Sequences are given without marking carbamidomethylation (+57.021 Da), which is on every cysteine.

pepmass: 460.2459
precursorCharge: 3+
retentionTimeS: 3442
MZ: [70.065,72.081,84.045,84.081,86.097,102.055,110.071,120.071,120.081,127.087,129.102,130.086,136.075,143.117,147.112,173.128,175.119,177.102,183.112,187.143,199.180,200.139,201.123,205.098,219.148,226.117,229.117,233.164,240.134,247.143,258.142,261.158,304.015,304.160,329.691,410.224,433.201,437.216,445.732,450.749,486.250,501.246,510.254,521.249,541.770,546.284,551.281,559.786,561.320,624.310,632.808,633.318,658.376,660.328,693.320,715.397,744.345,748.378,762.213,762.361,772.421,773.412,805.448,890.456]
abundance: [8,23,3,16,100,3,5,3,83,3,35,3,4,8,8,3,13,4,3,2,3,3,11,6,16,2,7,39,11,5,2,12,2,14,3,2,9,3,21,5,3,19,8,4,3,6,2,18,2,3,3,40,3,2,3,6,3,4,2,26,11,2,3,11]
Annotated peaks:
ion	m/z
immonium L/I	86.10
immonium F	120.08
y5	633.32
a2	233.16
y6	762.36
immonium V	72.08
y7^2	445.73
y8-H2O^2	501.25
y9^2	559.79
int FV-CO	219.15
immonium K-NH3	84.08
y2	304.16
y1	175.12
b2	261.16
int SL	201.12
y7	890.46
int EK-H2O	240.13
y3	433.20
y8^2	510.25
int VE	229.12
y4	546.28
int FV	247.14
immonium E	102.06
int SL-H2O	183.11
immonium E-H2O	84.05
int SL-CO	173.13
y7-NH3^2	437.22
y6-H2O	744.35
y10-H2O^2	624.31
int EK	258.14
Leading candidate: LFVEKESLEER
Est. probability: 99%
Modified residues: none; Chemical formula: C61H99N15O21; Calculated mass: 1377.7140 Da; Matched intensity: 77%; Bonds covered: 9 of 10; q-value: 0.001; Precursor neutral mass: 1377.716 Da; Order not fixed by the main ion series: L1-F2

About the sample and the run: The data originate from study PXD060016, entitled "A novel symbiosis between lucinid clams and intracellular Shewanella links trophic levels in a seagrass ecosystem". Sample details: organism: Loripes orbiculatus with symbionts (Candidatus Thiodiazotropha taylori, Shewanella sp.); material: gill tissue; setting: intertidal seagrass sediment. Digestion of the proteins employed trypsin. Acquisition: HCD on Q Exactive HF.